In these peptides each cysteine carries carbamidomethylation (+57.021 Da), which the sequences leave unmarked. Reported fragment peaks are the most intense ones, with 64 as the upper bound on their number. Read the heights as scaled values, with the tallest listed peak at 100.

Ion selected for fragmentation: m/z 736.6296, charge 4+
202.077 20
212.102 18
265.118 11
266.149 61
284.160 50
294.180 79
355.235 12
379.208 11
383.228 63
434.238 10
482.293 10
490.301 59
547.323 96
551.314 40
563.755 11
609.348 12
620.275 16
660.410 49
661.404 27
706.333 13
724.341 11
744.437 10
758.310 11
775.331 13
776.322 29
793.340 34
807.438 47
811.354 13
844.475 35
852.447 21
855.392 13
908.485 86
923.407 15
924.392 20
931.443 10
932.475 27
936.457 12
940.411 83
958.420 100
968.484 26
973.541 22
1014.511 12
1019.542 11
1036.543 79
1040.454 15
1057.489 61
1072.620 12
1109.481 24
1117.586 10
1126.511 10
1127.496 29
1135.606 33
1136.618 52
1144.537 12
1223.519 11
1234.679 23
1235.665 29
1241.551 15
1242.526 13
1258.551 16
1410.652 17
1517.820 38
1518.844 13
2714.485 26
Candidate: QLHEESSFVSNPAPSVVVQTM[Oxidation]LGPVFK
Confidence in the match: confident
Not ruled out: -
Mods: oxidation on M21
Elemental formula: C132H207N33O41S
Monoisotopic mass: 2942.4848 Da
Mass error: +1.5 ppm
Explained intensity: 68%
Cleavages seen: 16 of 26
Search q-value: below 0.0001
Species: Sordaria macrospora
Residues whose order the peaks leave open: Q1-H3, E4-S7, P12-A13, P14-V16, P24-V25, F26-K27
Fragment matches: 958.420 [b8]; 547.323 [y5]; 908.485 [y8]; 940.411 [b8-H2O]; 1036.543 [y9]; 294.180 [y2]; 383.228 [internal PSVV]; 1057.489 [b9]; 266.149 [internal PAP]; 490.301 [y4]; 284.160 [internal PSV]; 660.410 [y6]; 807.438 [y7]; 551.314 [internal PAPSVV]; 1517.820 [y14]; 793.340 [b7-H2O]; 1135.606 [y10]; 1127.496 [b10-NH3]; 1234.679 [y11]; 212.102 [internal NP]; 1258.551 [b11]; 1040.454 [b9-NH3]; 1241.551 [b11-NH3]; 811.354 [b7]; 855.392 [b16^2]; 1144.537 [b10]; 379.208 [b3]; 563.755 [b10-H2O^2]; 482.293 [internal PSVVV]; 1126.511 [b10-H2O]; 1117.586 [y10-H2O]

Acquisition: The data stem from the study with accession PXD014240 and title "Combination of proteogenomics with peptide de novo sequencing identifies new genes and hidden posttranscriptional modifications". The sample comes from Sordaria macrospora. Proteins were subjected to digestion with trypsin.